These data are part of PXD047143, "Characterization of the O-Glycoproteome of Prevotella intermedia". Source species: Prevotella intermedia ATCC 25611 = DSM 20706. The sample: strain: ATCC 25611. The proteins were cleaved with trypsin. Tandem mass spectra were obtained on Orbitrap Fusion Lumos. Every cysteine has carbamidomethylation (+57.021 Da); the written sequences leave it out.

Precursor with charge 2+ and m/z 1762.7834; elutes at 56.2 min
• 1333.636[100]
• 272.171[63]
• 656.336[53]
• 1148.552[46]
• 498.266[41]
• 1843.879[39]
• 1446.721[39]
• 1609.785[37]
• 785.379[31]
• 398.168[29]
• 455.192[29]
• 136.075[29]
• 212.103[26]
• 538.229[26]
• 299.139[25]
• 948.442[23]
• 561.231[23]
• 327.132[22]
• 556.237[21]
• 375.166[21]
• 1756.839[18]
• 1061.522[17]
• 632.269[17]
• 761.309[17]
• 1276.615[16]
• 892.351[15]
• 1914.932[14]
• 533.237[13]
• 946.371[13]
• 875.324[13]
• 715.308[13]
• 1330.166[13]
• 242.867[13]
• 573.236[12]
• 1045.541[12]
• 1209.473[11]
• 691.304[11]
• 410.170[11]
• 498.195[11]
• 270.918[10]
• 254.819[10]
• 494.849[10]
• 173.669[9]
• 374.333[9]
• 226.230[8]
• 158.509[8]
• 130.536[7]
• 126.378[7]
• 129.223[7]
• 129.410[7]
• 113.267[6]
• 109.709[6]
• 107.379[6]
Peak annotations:
y12 1333.636
y2 272.171
y6 656.336
y10 1148.552
y4 498.266
y16 1843.879
y13 1446.721
y14 1609.785
y7 785.379
int. SFY 398.168
b3 455.192
Y immonium 136.075
int. PN 212.103
b4-18 538.229
a2 299.139
y8 948.442
int. PNGEY 561.231
b2 327.132
b4 556.237
int. YPN 375.166
y15 1756.839
y9 1061.522
int. PNGEYA 632.269
y11 1276.615
y17 1914.932
Shortlist: {"YYQTYPNGEYAEMASFYIGQSLYEGTPEPR": "99%"}
Elemental formula: C161H222N36O52S
Monoisotopic mass: 3523.5555 Da
Precursor error: -0.9 ppm
Explained intensity: 74%
Measured neutral mass: 3523.552 Da
Order taken from the database: Y5-M13, G25-T26, P27-E28, P29-R30